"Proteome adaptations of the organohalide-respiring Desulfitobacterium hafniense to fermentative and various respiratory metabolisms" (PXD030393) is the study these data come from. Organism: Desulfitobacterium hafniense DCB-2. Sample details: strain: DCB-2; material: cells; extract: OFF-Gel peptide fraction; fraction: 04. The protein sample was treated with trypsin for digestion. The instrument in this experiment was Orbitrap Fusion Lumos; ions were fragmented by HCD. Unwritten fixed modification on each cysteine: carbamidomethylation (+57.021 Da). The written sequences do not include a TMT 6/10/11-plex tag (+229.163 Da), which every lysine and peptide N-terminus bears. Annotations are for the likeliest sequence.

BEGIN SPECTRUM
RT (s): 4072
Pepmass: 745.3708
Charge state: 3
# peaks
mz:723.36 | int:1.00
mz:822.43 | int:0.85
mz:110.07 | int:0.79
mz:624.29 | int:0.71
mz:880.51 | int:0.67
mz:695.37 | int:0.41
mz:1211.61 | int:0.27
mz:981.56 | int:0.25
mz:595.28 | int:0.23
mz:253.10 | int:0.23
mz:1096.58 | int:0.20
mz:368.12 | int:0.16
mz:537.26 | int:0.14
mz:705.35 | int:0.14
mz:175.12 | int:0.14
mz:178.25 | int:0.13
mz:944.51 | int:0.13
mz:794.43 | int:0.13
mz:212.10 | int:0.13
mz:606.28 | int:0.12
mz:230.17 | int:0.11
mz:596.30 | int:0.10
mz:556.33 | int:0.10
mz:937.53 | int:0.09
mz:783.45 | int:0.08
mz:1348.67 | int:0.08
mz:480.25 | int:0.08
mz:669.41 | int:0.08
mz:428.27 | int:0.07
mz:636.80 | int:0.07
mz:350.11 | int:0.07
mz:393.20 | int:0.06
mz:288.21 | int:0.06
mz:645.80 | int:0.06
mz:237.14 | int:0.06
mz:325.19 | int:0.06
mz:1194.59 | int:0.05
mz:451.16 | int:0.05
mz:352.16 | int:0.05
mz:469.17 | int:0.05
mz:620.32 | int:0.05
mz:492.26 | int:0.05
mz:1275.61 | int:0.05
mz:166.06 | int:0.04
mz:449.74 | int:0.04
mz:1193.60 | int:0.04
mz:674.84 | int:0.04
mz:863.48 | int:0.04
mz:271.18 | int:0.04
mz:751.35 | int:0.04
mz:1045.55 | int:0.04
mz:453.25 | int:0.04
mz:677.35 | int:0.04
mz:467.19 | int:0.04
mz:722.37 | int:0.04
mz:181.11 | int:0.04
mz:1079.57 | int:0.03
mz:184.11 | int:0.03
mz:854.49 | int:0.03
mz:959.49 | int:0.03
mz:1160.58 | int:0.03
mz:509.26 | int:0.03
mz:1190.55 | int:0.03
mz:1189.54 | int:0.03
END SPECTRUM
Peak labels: y1 (175.12), y2 (288.21), y4 (492.26), y5 (620.32), y8 (944.51), y9 (1045.55), y10 (1160.58), y11 (1275.61), b1 (393.20), b3 (537.26), b4 (624.29), b5 (723.36), b6 (822.43), b7 (959.49), b7(2+) (480.25), b9 (1189.54), b9(2+) (595.28), b10(2+) (645.80), b12(2+) (751.35), y2-NH3 (271.18), y4-CH4SO (428.27), y5-CH4SO (556.33), y6-CH4SO (669.41), y7-CH4SO (783.45), y8-CH4SO (880.51), y9-CH4SO (981.56), y10-CH4SO (1096.58), y11-CH4SO (1211.61), y12-CH4SO (1348.67), b4-H2O (606.28), b5-H2O (705.35), b10-H2O(2+) (636.80), a3 (509.26), a4 (596.30), a5 (695.37), a6 (794.43), internal-PN-CO (184.11), internal-PN (212.10), internal-VH (237.14), internal-HD (253.10), internal-PNI (325.19), internal-VHD (352.16), internal-HDD (368.12), internal-PNIQ (453.25), internal-VHDD (467.19), internal-HDDT (469.17), immonium H (110.07), tag ion (230.17), b9 M+1 (1190.55)
Possible identities:
1. M[Dioxidation]GSSVVHDDTPNIQGM[Oxidation]IR, 90%
PTMs: dioxidation on M1 and oxidation on M16 | Formula: C88[13C]4H153N26[15N]O33S2 | Calculated mass: 2233.0670 Da | Mass error: +10.5 ppm | Bond coverage: 14 of 17 | From protein: Large ribosomal subunit protein uL30 (rpmD, B8G1Y4) | Residues: 30-47 | Organism: Desulfitobacterium hafniense